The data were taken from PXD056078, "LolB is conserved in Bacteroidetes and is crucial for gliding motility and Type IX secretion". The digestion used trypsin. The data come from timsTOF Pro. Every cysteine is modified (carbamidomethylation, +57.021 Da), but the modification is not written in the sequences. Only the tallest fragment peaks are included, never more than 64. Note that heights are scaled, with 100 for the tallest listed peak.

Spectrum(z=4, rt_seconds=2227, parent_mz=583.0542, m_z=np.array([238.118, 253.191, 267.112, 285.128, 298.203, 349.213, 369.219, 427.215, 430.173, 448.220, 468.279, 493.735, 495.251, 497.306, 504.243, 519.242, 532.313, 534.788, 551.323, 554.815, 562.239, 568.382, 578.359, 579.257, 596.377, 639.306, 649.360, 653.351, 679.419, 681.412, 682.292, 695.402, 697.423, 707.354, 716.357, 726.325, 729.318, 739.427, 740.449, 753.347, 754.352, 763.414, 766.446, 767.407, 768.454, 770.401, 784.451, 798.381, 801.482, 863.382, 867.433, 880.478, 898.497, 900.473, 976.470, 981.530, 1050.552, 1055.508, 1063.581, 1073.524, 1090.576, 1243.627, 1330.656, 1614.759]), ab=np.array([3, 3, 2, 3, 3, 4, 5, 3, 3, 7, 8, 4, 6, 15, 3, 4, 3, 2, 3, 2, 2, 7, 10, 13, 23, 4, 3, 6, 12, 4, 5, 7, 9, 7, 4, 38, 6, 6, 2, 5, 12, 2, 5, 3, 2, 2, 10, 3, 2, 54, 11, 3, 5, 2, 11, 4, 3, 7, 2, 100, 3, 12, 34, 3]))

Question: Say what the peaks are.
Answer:
1073.524 y9
863.382 y7
726.325 y6
1330.656 y12
596.377 b6
497.306 b5
579.257 y5
679.419 b7-H2O
1243.627 y11
976.470 y8
784.451 b8
578.359 b6-H2O
697.423 b7
468.279 int(PGTLV)
448.220 y4
1055.508 y9-H2O
707.354 y13-H2O(2+)
568.382 a6
766.446 b8-H2O
898.497 b9
981.530 b10-H2O
349.213 b7(2+)
716.357 y13(2+)
880.478 b9-H2O
1614.759 y15-H2O
562.239 y5-NH3
534.788 b11-H2O(2+)

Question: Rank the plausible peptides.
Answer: {"KPGTLVTSNTSGIPIHFMSEGR": "very strong"}

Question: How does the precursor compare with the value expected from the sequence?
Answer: Theoretical m/z 583.0547; mass error -0.8 ppm.